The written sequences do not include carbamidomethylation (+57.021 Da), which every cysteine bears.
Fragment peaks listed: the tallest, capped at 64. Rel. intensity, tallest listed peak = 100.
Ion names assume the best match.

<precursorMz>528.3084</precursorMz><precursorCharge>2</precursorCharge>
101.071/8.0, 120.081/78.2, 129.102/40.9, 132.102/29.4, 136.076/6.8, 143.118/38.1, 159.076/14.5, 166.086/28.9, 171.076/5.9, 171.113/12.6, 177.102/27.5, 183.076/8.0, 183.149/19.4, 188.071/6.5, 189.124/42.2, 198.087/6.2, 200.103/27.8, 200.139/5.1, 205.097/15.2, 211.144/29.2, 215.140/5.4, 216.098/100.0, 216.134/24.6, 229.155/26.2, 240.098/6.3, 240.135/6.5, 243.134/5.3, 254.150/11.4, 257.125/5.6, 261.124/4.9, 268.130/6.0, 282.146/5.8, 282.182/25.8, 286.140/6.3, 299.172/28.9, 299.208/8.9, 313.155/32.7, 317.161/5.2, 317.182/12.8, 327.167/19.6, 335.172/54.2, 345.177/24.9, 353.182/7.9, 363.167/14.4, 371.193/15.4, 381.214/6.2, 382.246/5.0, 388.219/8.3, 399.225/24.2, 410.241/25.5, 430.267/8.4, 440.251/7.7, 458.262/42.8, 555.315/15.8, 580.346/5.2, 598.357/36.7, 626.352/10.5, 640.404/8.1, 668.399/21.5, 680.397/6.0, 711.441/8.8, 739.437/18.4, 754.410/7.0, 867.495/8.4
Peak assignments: y1 at 132.102; y2 at 189.124; y3 at 317.182; y4 at 388.219; y6 at 598.357; y7 at 711.441; b2 at 216.134; b3 at 345.177; b4 at 458.262; b5 at 555.315; b6 at 668.399; b7 at 739.437; b8 at 867.495; y2-H2O at 171.113; y3-H2O at 299.172; y4-NH3 at 371.193; b3-H2O at 327.167; b4-H2O at 440.251; a4 at 430.267; a6 at 640.404; internal AQG at 257.125; internal PLA at 282.182; internal PLAQ at 410.241; immonium Q at 101.071
Sequence: SKELPLAQGI
Estimated confidence: very high
Theoretical neutral mass: 1054.6023 Da
Precursor error: -0.0 ppm
Cleavages seen: 8 of 9
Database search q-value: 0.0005
Source protein: Putative aldehyde dehydrogenase family 7 member A1 homolog (alh-9, P46562)
Residues: 519-528
Taxon: Caenorhabditis elegans
Neutral mass: 1054.602 Da
Termini: one end was not made by the enzyme

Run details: The sample was obtained from Caenorhabditis elegans. The sample: strain: syp-4::ha(ie29); gfp::cosa-1(meIs8); genotype: HA-tagged SYP-4, GFP-tagged COSA-1; material: meiotic nuclei from germline; time: young adult (48 hours after L1); medium: peptone-enriched nematode growth medium with E. coli OP50; treatment: bait: anti-HA antibody (SYP-4::HA); extract: anti-HA immunoprecipitation, in-gel digestion. The digest was prepared with chymotrypsin.